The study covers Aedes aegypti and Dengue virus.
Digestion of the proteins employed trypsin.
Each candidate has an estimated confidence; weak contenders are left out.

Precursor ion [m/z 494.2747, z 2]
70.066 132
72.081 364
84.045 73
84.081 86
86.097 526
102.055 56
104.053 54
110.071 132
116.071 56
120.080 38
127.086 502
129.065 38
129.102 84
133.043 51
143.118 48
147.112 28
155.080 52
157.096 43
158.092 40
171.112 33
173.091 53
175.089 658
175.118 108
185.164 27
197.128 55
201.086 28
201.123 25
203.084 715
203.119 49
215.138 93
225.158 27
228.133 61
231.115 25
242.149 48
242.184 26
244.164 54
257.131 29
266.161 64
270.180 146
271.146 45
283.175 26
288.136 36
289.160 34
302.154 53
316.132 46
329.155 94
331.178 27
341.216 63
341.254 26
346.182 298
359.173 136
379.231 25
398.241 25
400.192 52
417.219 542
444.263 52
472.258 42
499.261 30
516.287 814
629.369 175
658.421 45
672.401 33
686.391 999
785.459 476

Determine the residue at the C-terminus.
Arginine, R.

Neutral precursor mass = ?
The expression (m/z − 1.00728) × 2 evaluates to 986.535 Da.

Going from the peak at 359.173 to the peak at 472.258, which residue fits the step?
Subtraction gives 113.085, which matches the residue mass of leucine or isoleucine (L/I) (113.084).

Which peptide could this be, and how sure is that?
AMVGIVAGGGR
Confidence in the match: firm, 99%
Competing matches: none

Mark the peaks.
y1 175.118
y3 289.160
y4 346.182
y5 417.219
y6 516.287
y7 629.369
y8 686.391
y9 785.459
b2 203.084
b3 302.154
b4 359.173
b5 472.258
y1-NH3 158.092
y4-NH3 329.155
y5-NH3 400.192
y6-NH3 499.261
a2 175.089
a4 331.178
a5 444.263
AG internal 129.065
VG-CO internal 129.102
GI-CO internal 143.118
VG internal 157.096
GI internal 171.112
MV-CO internal 203.119
VAG internal 228.133
MV internal 231.115
VGI internal 270.180
MVG internal 288.136
GIVA internal 341.216
imm(V) 72.081
imm(L/I) 86.097
imm(M) 104.053

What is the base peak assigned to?
Identity of m/z 686.391: y8 - the last 8 residues (GIVAGGGR), charge 1+.

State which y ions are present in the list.
y1, y3, y4, y5, y6, y7, y8 and y9.

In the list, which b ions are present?
b2, b3, b4 and b5.

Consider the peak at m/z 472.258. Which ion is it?
mz=472.258; ion=b5; description=the first 5 residues (AMVGI), charge 1+